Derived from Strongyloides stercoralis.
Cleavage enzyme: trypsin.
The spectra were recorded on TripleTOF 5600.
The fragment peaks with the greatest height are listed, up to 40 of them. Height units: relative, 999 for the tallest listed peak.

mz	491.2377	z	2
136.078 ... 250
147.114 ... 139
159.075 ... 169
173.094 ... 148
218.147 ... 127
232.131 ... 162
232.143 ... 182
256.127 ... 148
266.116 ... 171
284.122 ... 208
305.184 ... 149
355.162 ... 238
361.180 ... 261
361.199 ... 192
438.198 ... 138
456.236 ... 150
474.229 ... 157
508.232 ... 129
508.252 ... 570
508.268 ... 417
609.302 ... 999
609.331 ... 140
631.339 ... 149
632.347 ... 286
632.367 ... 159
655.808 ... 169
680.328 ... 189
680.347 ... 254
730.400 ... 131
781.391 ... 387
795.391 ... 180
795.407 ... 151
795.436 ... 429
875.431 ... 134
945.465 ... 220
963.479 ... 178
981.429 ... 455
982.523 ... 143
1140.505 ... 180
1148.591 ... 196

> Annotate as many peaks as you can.
y2 232.14; y3 361.18; y4 508.25; y5 609.30; y6 680.33; y7 781.39; b3-H2O 284.12; b4-H2O 355.16; a2 173.09

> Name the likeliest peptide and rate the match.
EATATFEGR
Probability: 99%
Other contenders: none in contention

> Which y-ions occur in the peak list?
y2, y3, y4, y5, y6 and y7.

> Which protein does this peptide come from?
S10_plectin domain-containing protein (A0A0K0DWV6), residues 95 to 103.